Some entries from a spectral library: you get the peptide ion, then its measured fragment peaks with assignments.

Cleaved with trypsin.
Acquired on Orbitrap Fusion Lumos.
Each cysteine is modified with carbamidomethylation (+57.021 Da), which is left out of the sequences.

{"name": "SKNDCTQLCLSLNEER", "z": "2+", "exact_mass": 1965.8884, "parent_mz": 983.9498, "moz": [129.102, 133.042, 175.119, 198.123, 199.108, 208.108, 208.626, 213.103, 216.134, 230.076, 244.096, 254.113, 271.140, 299.098, 304.161, 313.150, 330.177, 373.139, 382.132, 386.167, 390.106, 410.163, 433.205, 445.205, 491.152, 530.222, 547.248, 597.269, 660.328, 706.280, 723.308, 732.287, 747.362, 860.442, 861.456, 940.928, 975.936, 1003.454, 1020.474, 1116.532, 1124.457, 1133.558, 1135.546, 1244.591, 1261.620, 1362.654, 1363.679, 1522.719, 1637.710, 1638.695, 1751.796, 1752.756, 1890.823, 1966.885], "I": [55, 8, 33, 8, 4, 7, 3, 3, 27, 9, 3, 4, 5, 4, 29, 4, 10, 3, 5, 6, 11, 5, 9, 13, 6, 4, 19, 4, 20, 5, 5, 5, 61, 24, 10, 7, 7, 10, 100, 4, 4, 68, 8, 8, 50, 24, 19, 16, 7, 10, 5, 11, 15, 50], "annotation": ["", "imm C(cam)", "y1", "b2-H2O", "b2-NH3", "", "", "", "b2", "int. ND", "", "", "", "", "y2", "b3-NH3", "b3", "", "", "", "int. NDC", "", "y3", "b4", "int. NDCT", "y4-NH3", "y4", "", "y5", "b6", "", "", "y6", "y7", "", "", "", "y8-NH3", "y8", "y9-NH3", "", "y9", "", "y10-NH3", "y10", "y11", "", "", "y13", "", "", "", "", "p"]}
Posterior probability: 99%

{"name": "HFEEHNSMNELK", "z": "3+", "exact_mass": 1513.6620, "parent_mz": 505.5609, "moz": [101.071, 102.054, 110.071, 115.086, 120.081, 129.102, 130.086, 138.066, 143.081, 147.112, 175.119, 196.144, 201.033, 212.101, 218.059, 234.144, 244.092, 257.139, 260.197, 285.134, 291.166, 293.115, 316.151, 326.647, 340.644, 347.101, 349.169, 390.234, 396.164, 397.167, 397.665, 414.177, 419.169, 421.214, 433.178, 436.219, 441.179, 441.682, 460.187, 489.302, 507.245, 515.223, 535.253, 543.219, 555.261, 588.369, 620.731, 626.301, 653.285, 673.317, 680.271, 681.281, 697.335, 698.324, 717.410, 722.356, 790.343, 795.323, 799.358, 870.402, 883.356, 1110.421, 1128.434, 1257.475], "I": [4, 9, 100, 13, 12, 28, 22, 4, 11, 26, 7, 5, 6, 4, 10, 4, 5, 15, 11, 23, 7, 4, 4, 4, 5, 4, 5, 5, 5, 5, 7, 7, 4, 5, 10, 4, 7, 12, 8, 7, 25, 8, 5, 24, 6, 5, 4, 11, 14, 4, 4, 19, 9, 9, 14, 5, 5, 19, 7, 10, 19, 14, 31, 9], "annotation": ["", "imm E", "imm H", "", "imm F", "y1-H2O", "y1-NH3", "", "", "y1", "", "", "", "", "", "", "", "a2", "y2", "b2", "", "", "", "", "b5^2", "", "", "", "b3-H2O", "", "b6^2", "b3", "", "", "", "", "b7^2", "", "", "", "", "a4", "", "b4", "", "", "", "", "", "", "b5", "", "", "", "", "", "", "", "", "", "", "", "", ""]}
Posterior probability: 99%

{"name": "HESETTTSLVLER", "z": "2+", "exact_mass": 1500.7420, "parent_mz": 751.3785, "moz": [110.071, 138.066, 175.119, 176.081, 194.093, 199.072, 221.103, 222.087, 239.113, 249.098, 250.081, 267.108, 287.134, 304.161, 306.119, 318.120, 336.131, 354.140, 400.217, 417.244, 419.173, 447.165, 455.188, 465.175, 483.184, 516.314, 566.221, 584.230, 629.399, 649.259, 667.265, 716.429, 817.474, 855.344, 873.368, 918.524, 968.433, 975.540, 986.439, 1001.566, 1019.572, 1085.506, 1130.589, 1148.612, 1191.612, 1199.624, 1217.640, 1235.644, 1320.659, 1346.684, 1364.688, 1374.661, 1439.705, 1447.720, 1465.725, 1483.736, 1501.747], "I": [54, 2, 15, 2, 3, 1, 6, 2, 27, 15, 2, 66, 1, 2, 6, 2, 3, 6, 2, 5, 2, 1, 1, 3, 5, 3, 2, 2, 4, 1, 2, 7, 10, 2, 1, 16, 2, 2, 2, 2, 22, 2, 2, 16, 5, 1, 10, 100, 2, 5, 43, 1, 1, 2, 9, 18, 54], "annotation": ["imm H", "", "y1", "", "", "", "", "", "a2", "b2-H2O", "", "b2", "y2-NH3", "y2", "", "", "b3-H2O", "b3", "y3-NH3", "y3", "int. SETT", "", "a4", "b4-H2O", "b4", "y4", "b5-H2O", "b5", "y5", "", "b6-H2O", "y6", "y7", "b8-H2O", "", "y8", "b9-H2O", "", "b9", "y9-H2O", "y9", "b10", "", "y10", "", "", "y11-H2O", "y11", "", "y12-H2O", "y12", "", "", "", "", "", "p"]}
Posterior probability: 99%

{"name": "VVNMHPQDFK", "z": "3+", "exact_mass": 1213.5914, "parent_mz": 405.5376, "moz": [104.053, 110.071, 120.081, 129.102, 130.086, 147.113, 157.097, 162.102, 164.119, 169.097, 169.133, 170.092, 171.149, 173.128, 175.118, 197.091, 197.128, 199.144, 214.118, 218.096, 226.118, 235.120, 241.112, 251.096, 252.080, 269.106, 276.170, 294.181, 341.145, 345.166, 348.111, 361.732, 365.139, 366.123, 383.149, 409.207, 426.264, 437.197, 454.223, 460.203, 478.203, 482.217, 488.214, 506.223, 520.240, 525.330, 526.336, 537.266, 599.283, 609.245, 616.304, 619.228, 624.398, 625.401, 634.318, 706.259, 723.285, 753.367, 771.378, 822.357, 902.415, 912.404, 1016.453, 1115.524], "I": [5, 61, 20, 33, 18, 33, 5, 6, 4, 3, 4, 14, 63, 3, 4, 5, 4, 9, 16, 7, 10, 5, 5, 5, 4, 11, 7, 73, 44, 9, 5, 4, 18, 7, 27, 14, 6, 7, 16, 13, 11, 15, 11, 4, 7, 6, 6, 10, 5, 4, 7, 5, 3, 7, 100, 3, 19, 15, 21, 13, 6, 7, 7, 4], "annotation": ["imm M", "imm H", "imm F", "y1-H2O", "y1-NH3", "y1", "", "", "", "", "", "", "a2", "", "", "", "", "b2", "int. VN", "", "int. PQ", "int. HP", "int. MH-CO", "", "", "int. MH", "y2-H2O", "y2", "int. PQD", "", "", "", "", "", "int. NMH", "y3", "", "", "", "", "int. HPQD", "int. VNMH", "int. PQDF", "", "y4-NH3", "", "", "y4", "", "", "y5-H2O", "", "", "", "y5", "", "", "y6-H2O", "y6", "", "y7", "", "y8", "y9"]}
Posterior probability: 99%

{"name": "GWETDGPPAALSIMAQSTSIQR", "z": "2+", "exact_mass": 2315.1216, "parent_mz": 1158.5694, "moz": [127.086, 130.065, 132.081, 155.081, 159.091, 175.119, 187.087, 195.076, 195.112, 212.140, 213.087, 216.113, 240.133, 244.108, 252.133, 256.093, 266.149, 270.105, 283.178, 286.151, 303.177, 309.191, 316.127, 323.170, 337.187, 346.121, 362.131, 373.151, 394.208, 416.263, 422.275, 440.248, 450.271, 482.188, 487.187, 503.294, 507.294, 519.291, 525.200, 537.304, 604.341, 650.274, 691.370, 743.303, 802.407, 819.427, 826.934, 890.465, 912.393, 1021.507, 1134.587, 1221.621, 1223.611, 1316.697, 1334.707, 1405.743, 1476.785, 1573.828, 1670.885, 1670.898, 1727.928, 1728.896, 1842.943, 1843.903], "I": [5, 4, 8, 7, 11, 15, 4, 4, 4, 6, 5, 17, 7, 36, 5, 4, 9, 4, 4, 5, 15, 4, 4, 8, 17, 4, 4, 4, 6, 4, 5, 4, 11, 4, 4, 11, 10, 4, 5, 4, 11, 5, 37, 4, 5, 27, 4, 54, 5, 86, 37, 100, 11, 4, 89, 69, 16, 70, 98, 14, 12, 17, 4, 8], "annotation": ["int. GP-CO", "", "", "int. GP", "imm W", "y1", "", "", "int. PP", "", "", "a2", "int. PAA", "b2", "int. GPP", "", "int. PPA", "", "", "y2-NH3", "y2", "", "int. WE", "int. GPPA", "int. PPAA", "int. ETD", "", "b3", "", "y3", "", "int. PAALS", "int. PPAAL", "", "", "y4", "", "", "", "int. PPAALS", "y5", "", "y6", "b7", "y7-NH3", "y7", "y16-H2O^2", "y8", "", "y9", "y10", "y11", "", "y12-H2O", "y12", "y13", "y14", "y15", "y16", "", "y17", "", "y18", ""]}
Posterior probability: 99%